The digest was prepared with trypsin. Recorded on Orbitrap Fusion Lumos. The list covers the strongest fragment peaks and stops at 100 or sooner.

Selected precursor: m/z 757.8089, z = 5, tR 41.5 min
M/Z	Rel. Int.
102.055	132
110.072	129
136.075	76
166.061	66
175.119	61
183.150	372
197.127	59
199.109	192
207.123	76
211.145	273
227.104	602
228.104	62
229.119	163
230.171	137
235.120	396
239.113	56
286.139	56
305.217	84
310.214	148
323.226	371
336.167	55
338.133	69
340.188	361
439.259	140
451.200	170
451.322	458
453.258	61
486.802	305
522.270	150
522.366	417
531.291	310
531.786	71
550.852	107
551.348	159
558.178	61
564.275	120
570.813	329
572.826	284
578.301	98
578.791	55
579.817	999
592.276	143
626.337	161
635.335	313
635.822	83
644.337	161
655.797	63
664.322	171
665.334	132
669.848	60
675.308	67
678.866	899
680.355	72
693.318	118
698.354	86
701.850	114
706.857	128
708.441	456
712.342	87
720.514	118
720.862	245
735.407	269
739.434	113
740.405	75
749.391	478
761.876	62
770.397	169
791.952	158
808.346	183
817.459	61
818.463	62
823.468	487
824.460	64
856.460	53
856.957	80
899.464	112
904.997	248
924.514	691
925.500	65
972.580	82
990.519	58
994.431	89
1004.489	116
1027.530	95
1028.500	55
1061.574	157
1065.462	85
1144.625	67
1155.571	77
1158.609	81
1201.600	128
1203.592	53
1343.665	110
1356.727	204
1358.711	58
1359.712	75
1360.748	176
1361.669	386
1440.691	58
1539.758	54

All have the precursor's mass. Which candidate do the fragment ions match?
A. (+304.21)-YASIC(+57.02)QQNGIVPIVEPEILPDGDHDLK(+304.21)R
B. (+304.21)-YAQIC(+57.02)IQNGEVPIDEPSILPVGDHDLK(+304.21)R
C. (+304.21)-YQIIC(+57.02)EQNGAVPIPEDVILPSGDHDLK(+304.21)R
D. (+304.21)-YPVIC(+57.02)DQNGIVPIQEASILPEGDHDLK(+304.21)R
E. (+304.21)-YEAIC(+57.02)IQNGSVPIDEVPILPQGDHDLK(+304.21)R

A, peptide (+304.21)-YASIC(+57.02)QQNGIVPIVEPEILPDGDHDLK(+304.21)R. Matched b and y fragment ions: 17 for A, 6 for B, 6 for C, 6 for D and 8 for E.

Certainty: highly likely, 90%
Fragment annotation:
102.055	imm(E)
110.072	imm(H)
136.075	imm(Y)
175.119	y1
305.217	whole tag
310.214	internal-IVP
340.188	internal-PEI
439.259	internal-PIVE
486.802	y5++
572.826	y7++
626.337	b3
669.848	y9-H2O++
678.866	y9++
720.514	y3
735.407	y10++
739.434	b4
791.952	y11++
856.460	y12++
856.957	y12++ M+1
899.464	b5
904.997	y13++
972.580	y5
1027.530	b6
1144.625	y7
1155.571	b7
1356.727	y9